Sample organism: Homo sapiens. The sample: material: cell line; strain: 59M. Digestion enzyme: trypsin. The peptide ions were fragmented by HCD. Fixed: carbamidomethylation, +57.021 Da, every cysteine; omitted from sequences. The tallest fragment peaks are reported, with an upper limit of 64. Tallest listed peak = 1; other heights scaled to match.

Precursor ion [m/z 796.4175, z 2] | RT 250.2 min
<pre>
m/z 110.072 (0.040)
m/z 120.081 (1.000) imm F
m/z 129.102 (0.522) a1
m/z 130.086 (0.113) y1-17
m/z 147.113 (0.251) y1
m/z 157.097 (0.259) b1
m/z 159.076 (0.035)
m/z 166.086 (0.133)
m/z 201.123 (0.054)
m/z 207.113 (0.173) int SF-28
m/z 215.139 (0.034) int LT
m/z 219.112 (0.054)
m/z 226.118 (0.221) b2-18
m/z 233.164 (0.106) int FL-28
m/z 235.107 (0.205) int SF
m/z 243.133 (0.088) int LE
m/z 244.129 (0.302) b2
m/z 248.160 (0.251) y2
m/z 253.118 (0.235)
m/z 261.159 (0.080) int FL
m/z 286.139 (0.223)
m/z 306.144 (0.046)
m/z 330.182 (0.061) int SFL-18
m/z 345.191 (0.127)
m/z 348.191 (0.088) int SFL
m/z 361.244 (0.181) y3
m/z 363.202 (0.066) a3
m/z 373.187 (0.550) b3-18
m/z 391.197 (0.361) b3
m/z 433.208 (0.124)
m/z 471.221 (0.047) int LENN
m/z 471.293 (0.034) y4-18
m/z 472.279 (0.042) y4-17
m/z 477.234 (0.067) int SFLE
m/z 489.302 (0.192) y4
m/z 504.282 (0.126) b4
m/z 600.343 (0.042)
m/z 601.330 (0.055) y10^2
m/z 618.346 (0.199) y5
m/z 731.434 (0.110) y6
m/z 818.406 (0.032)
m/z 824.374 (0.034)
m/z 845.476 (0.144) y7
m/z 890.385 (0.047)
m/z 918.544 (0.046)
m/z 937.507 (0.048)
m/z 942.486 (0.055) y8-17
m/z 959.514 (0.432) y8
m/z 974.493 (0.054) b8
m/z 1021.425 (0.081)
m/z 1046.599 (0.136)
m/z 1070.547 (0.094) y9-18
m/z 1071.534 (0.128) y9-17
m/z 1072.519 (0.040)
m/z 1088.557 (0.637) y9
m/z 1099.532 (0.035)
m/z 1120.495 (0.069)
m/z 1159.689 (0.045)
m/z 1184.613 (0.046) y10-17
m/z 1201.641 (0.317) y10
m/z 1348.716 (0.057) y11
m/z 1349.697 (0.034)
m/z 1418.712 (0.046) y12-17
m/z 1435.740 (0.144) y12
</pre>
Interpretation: [Carbamyl]-ISFLENNLEQLTK
Match confidence: confident, 99%
Other contenders: -
PTMs: carbamylation on the N-terminus; Calculated monoisotopic mass: 1590.8253 Da; Precursor error: -3.1 ppm; Backbone bonds with an ion: 12 of 12